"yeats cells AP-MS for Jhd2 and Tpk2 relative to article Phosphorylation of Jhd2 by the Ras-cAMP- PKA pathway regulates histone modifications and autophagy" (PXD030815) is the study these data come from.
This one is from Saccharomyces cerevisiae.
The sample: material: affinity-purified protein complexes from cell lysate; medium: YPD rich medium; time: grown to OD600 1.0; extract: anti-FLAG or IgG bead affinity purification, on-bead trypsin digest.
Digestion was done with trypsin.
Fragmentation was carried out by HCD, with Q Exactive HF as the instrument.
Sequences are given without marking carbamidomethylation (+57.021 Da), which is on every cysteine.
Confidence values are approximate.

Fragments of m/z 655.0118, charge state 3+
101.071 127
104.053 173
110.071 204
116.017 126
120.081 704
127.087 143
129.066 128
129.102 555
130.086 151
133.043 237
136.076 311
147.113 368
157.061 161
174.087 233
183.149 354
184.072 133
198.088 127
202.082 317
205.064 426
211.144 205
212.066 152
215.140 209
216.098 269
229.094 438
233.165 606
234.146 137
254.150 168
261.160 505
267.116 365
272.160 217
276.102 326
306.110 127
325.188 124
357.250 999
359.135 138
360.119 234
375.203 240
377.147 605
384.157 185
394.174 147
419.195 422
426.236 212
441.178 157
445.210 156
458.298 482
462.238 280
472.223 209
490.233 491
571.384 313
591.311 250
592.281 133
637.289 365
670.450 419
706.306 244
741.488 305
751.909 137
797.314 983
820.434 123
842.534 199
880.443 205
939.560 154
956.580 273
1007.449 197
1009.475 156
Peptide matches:
1. KYETDCPLNTAVITPLK (prob. 99%)
PTMs: only the fixed ones
Elemental formula: C87H143N21O28S
Error: +0.2 ppm
Bond coverage: 10 of 16
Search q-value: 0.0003
From protein: Eukaryotic translation initiation factor 3 subunit I (TIF34, P40217)
Protein positions: 233-249
Protein's organism: Saccharomyces cerevisiae
Precursor neutral mass: 1962.014 Da
Stretches of unproven order: K1-D5, P7-L8, P15-L16
Peak assignments: y3 at 357.250, b6 at 797.314, y1-H2O at 129.102, y4 at 458.298, y6 at 670.450, y1 at 147.113, b5 at 637.289, y5 at 571.384, immonium Y at 136.076, y7 at 741.488, y9 at 956.580, immonium C(cam) at 133.043, int TAV at 272.160, int PLNT at 426.236, y8 at 842.534, b8 at 1007.449, int TAV-H2O at 254.150, y9-NH3 at 939.560, y1-NH3 at 130.086, int PLN at 325.188